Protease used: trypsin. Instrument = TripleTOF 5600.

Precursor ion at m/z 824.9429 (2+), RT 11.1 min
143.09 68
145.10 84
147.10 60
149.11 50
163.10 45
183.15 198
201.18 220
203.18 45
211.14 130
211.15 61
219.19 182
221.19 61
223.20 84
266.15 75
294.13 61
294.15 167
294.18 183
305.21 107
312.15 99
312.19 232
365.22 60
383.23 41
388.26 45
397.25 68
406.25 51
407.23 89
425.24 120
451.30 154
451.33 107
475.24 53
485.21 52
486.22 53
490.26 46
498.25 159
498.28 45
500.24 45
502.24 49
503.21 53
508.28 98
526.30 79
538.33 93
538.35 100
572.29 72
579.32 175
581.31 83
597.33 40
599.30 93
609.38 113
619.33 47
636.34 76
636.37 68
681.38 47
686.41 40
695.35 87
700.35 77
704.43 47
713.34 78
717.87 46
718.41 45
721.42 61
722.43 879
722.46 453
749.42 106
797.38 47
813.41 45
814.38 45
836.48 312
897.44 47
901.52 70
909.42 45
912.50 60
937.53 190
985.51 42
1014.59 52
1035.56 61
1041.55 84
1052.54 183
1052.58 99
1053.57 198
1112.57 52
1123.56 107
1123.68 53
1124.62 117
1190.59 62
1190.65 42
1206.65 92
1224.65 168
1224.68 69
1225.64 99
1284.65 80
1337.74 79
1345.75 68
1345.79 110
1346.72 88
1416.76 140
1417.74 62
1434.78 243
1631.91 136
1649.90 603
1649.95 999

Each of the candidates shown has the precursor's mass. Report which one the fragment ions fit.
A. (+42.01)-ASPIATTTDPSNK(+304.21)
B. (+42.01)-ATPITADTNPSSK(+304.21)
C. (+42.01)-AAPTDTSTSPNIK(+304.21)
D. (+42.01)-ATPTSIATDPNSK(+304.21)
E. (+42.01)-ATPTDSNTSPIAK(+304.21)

Candidate B, (+42.01)-ATPITADTNPSSK(+304.21).

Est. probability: 99%
Annotation: 538.35 y2 +SK(+304.21), 722.43 y4 +PS, 836.48 y5 +N, 937.53 y6 +T, 1052.54 y7 +D, 1224.65 y9 +TA, 1337.74 y10 +I, 1434.78 y11 +P, 312.15 b3 +(+42.01)-ATP, 425.24 b4 +I, 597.33 b6 +TA, 813.41 b8 +DT, 704.43 y4-H2O, 1206.65 y9-H2O, 1416.76 y11-H2O, 1417.74 y11-NH3, 294.15 b3-H2O, 407.23 b4-H2O, 508.28 b5-H2O, 579.32 b6-H2O, 909.42 b9-H2O, 294.18 int(TPI-H2O), 312.19 int(TPI), 383.23 int(PITA), 599.30 int(PITADT)